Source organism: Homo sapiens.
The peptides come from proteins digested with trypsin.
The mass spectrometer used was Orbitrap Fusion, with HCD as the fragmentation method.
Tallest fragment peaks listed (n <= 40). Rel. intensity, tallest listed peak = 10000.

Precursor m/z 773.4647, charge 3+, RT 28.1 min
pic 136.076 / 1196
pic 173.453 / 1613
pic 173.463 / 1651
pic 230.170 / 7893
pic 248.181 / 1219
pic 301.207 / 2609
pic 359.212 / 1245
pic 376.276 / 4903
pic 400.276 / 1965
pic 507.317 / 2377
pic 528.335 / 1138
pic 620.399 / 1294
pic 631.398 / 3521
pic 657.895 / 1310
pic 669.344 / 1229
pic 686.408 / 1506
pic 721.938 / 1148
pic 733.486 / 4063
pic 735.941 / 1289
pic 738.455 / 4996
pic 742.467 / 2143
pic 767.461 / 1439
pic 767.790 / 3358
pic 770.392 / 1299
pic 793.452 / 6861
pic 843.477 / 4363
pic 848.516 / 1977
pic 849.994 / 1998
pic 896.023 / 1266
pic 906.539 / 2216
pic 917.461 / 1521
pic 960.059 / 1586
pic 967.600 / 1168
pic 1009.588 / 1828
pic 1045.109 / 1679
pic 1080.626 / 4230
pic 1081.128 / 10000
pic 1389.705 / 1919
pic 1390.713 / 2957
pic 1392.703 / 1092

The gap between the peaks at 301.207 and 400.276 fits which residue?
The match is valine (V): gap 99.069, residue mass 99.068.

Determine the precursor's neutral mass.
That works out to 2317.372 Da: (m/z − 1.00728) × 3.

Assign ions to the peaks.
y1 at 376.276; y2 at 507.317; y3 at 620.399; y4 at 733.486; y5 at 848.516; y9^2+ at 738.455; y12^2+ at 896.023; y13^2+ at 960.059; y14^2+ at 1009.588; b1 at 301.207; b2 at 400.276; b3 at 528.335; b6 at 843.477; b8^2+ at 657.895; b9^2+ at 686.408; b10^2+ at 735.941; b11^2+ at 793.452; b12^2+ at 849.994; b13^2+ at 906.539; precursor-H2O^3+ at 767.461; precursor-NH3^3+ at 767.790; tag ion at 230.170

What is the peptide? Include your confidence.
1. (+229.16)-AVQSLDK(+229.16)NGVDLLMK(+229.16) [99%]